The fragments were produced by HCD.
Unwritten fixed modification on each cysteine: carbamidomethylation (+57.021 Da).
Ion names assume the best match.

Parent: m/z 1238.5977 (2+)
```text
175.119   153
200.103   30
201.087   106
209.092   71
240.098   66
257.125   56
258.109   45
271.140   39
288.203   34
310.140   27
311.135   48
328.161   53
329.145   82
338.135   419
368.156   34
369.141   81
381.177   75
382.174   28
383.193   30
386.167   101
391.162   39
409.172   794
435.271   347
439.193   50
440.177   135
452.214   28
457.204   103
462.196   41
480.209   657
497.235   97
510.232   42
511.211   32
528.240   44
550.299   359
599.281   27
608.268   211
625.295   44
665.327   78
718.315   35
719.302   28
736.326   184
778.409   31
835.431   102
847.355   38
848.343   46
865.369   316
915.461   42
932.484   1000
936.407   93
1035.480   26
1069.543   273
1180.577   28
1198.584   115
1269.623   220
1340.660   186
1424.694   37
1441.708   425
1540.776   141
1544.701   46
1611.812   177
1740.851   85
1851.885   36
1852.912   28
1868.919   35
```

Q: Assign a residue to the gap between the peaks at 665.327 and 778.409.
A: The gap equals 113.082 and corresponds to leucine or isoleucine (L/I), which has a residue mass of 113.084.

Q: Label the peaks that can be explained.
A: y1 at 175.12, int AQ at 200.10, int EA at 201.09, b2 at 209.09, int QE-18 at 240.10, int QQ at 257.13, int QE at 258.11, int AAQ at 271.14, y2 at 288.20, a3 at 310.14, int QEA-18 at 311.14, int AQQ at 328.16, int QEA at 329.15, b3 at 338.14, int QQE-18 at 368.16, a4 at 381.18, int PGLD at 383.19, int QQE at 386.17, b4-18 at 391.16, b4 at 409.17, y3 at 435.27, a5 at 452.21, int AQQE at 457.20, b5-18 at 462.20, b5 at 480.21, int PEAAQ at 497.24, y4 at 550.30, b6 at 608.27, int PEAAQQ at 625.30, y5 at 665.33, b7-18 at 718.32, b7-17 at 719.30, b7 at 736.33, y6 at 778.41, y7 at 835.43, b8-18 at 847.36, b8-17 at 848.34, b8 at 865.37, y8-17 at 915.46, y8 at 932.48, b9 at 936.41, b10 at 1035.48, y9 at 1069.54, y10-18 at 1180.58, y10 at 1198.58, y11 at 1269.62, y12 at 1340.66, y13 at 1441.71, y14 at 1540.78, b15 at 1544.70, y15 at 1611.81, y16 at 1740.85, y17-17 at 1851.89, y17 at 1868.92

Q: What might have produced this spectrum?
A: {"(-17.03)-QPEAAQQEAVTAAEHPGLDDFLR": "firm, 99%"}